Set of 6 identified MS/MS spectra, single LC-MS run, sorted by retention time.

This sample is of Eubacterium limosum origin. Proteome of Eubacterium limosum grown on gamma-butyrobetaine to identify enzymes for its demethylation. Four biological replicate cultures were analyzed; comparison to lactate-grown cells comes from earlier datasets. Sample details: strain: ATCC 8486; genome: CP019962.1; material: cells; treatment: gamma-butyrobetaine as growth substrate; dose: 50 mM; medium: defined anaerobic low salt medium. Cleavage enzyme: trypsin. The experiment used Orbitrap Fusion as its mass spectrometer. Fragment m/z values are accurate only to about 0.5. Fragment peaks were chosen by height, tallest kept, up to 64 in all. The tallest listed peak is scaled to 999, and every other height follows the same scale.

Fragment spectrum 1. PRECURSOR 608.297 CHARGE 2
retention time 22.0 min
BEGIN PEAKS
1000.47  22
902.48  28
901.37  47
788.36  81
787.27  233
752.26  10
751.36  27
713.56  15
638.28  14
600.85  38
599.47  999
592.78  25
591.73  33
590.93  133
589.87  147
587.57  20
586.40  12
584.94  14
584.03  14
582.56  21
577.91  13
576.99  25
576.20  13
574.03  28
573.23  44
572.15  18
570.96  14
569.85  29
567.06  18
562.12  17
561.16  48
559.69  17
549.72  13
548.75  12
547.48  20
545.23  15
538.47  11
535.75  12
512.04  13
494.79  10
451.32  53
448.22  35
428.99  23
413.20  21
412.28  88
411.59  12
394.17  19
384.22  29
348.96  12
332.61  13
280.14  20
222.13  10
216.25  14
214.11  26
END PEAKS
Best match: QSVNPELEDGK
Estimated probability: 0.99
Peaks accounted for: {"precursor-H2O^2": 599.47, "y7": 787.27, "b4-NH3": 412.28, "y7 iso1": 788.36, "y8^2": 451.32, "y5": 561.16, "y8": 901.37, "y4": 448.22, "y8 iso1": 902.48, "b7-NH3": 751.36, "b4": 428.99, "y9": 1000.47, "b4-NH3 iso1": 413.20, "y5 iso1": 562.12, "b7-NH3 iso1": 752.26}

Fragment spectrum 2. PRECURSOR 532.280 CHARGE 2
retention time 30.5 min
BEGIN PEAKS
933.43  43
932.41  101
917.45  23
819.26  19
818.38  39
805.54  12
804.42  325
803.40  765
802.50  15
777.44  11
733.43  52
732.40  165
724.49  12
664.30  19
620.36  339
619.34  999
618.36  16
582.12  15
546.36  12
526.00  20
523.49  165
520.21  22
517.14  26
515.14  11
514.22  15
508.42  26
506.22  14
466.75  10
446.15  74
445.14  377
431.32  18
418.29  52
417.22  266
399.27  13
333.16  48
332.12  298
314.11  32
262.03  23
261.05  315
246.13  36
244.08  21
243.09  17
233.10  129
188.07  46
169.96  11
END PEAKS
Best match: MEAIPFEVK
Estimated probability: 0.99
Peaks accounted for: {"y5": 619.34, "y7": 803.40, "b4": 445.14, "y5 iso1": 620.36, "y7 iso1": 804.42, "b2": 261.05, "b3": 332.12, "a4": 417.22, "precursor-H2O^2": 523.49, "y6": 732.40, "a2": 233.10, "y8": 932.41, "b4 iso1": 446.15, "y6 iso1": 733.43, "y8 iso1": 933.43, "b7": 818.38, "y2": 246.13, "b3-H2O": 314.11, "b8": 917.45, "b2-NH3": 244.08, "b7 iso1": 819.26, "b2-H2O": 243.09}

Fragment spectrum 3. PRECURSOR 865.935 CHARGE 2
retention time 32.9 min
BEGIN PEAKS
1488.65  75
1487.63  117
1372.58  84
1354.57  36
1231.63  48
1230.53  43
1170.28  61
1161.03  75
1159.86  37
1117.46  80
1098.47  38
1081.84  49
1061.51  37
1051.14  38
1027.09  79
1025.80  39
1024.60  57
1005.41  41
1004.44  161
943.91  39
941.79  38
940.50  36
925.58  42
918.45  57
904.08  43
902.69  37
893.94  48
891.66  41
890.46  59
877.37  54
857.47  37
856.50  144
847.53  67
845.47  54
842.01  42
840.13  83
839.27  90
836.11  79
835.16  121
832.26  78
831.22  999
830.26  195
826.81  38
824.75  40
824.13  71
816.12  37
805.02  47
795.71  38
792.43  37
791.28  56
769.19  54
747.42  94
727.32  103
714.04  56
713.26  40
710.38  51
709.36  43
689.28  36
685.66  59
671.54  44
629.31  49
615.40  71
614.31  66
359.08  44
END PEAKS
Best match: DNTGLIINVDM[+15.9949]GLDPK
Estimated probability: 0.90
Peaks accounted for: {"y9": 1004.44, "b14": 1487.63, "b7": 727.32, "b13": 1372.58, "y10": 1117.46, "b14 iso1": 1488.65, "b6": 614.31, "y8": 890.46, "y7": 791.28, "b7-NH3": 710.38, "y3": 359.08, "b7-H2O": 709.36, "y11": 1230.53, "y8 iso1": 891.66, "y9 iso1": 1005.41, "b9": 940.50, "b13-H2O": 1354.57}

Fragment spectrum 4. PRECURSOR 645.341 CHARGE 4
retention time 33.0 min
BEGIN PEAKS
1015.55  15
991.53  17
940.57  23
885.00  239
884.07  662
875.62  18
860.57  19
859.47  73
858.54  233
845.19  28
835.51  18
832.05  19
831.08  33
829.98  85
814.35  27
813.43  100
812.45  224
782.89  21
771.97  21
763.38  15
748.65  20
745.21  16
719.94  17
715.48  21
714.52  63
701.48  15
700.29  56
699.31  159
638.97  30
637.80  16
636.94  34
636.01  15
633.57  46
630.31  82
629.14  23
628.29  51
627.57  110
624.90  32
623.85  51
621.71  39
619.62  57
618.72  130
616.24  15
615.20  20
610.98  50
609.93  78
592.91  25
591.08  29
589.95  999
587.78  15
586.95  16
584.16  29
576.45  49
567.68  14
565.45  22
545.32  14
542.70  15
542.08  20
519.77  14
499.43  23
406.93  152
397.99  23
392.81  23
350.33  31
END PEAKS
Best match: RTLQAEIPELMNVEIGSQIHSGR
Estimated probability: 0.90
Peaks accounted for: {"y16^3": 589.95, "y16^2": 884.07, "b7": 812.45, "b6": 699.31, "b7^2": 406.93, "y17^3": 627.57, "b7 iso1": 813.43, "y13^2": 714.52, "b6 iso1": 700.29, "y17^2": 940.57, "b4": 499.43}

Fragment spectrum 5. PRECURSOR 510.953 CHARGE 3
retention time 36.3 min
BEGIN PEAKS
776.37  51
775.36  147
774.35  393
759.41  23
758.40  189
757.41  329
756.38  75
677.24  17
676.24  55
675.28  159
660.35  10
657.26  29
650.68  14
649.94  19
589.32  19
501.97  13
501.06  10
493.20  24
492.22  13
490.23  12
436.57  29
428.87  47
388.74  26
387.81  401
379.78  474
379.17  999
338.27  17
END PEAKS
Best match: TMLDTLVPAVETLK
Estimated probability: 0.90
Peaks accounted for: {"y7^2": 379.17, "b7^2": 387.81, "b7": 774.35, "y7": 757.41, "y7 iso1": 758.40, "b6": 675.28, "b7 iso1": 775.36, "b7-H2O": 756.38, "b6 iso1": 676.24, "y8^2": 428.87, "b6-H2O": 657.26}

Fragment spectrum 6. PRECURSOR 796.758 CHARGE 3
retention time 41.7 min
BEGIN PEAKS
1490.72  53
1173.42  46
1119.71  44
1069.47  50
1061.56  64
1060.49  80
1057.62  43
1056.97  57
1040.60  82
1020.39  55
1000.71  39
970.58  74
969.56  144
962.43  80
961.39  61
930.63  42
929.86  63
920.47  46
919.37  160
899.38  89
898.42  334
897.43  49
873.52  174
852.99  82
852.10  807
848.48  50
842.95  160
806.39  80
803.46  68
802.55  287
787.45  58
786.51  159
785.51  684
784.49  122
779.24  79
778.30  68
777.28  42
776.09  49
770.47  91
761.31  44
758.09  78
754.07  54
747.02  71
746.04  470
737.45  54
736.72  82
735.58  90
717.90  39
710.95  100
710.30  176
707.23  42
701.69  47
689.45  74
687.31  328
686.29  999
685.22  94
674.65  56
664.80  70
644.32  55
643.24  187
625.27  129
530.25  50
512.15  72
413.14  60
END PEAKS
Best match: EETAVIYITEQAAALVPEAIEK
Estimated probability: 0.90
Peaks accounted for: {"y6": 686.29, "b16^2": 852.10, "y7": 785.51, "b14^2": 746.04, "y8": 898.42, "y6 iso1": 687.31, "b15^2": 802.55, "b6": 643.24, "b13^2": 710.30, "y16^2": 873.52, "b8": 919.37, "b16-H2O^2": 842.95, "y7 iso1": 786.51, "y9": 969.56, "b6-H2O": 625.27, "y13^2": 685.22, "y14^2": 735.58, "y8 iso1": 899.38, "y10": 1040.60, "b7": 806.39, "b5-H2O": 512.15, "b4-H2O": 413.14, "b9": 1020.39, "b6 iso1": 644.32, "b14": 1490.72, "b5": 530.25, "b8 iso1": 920.47, "b19^2": 1000.71}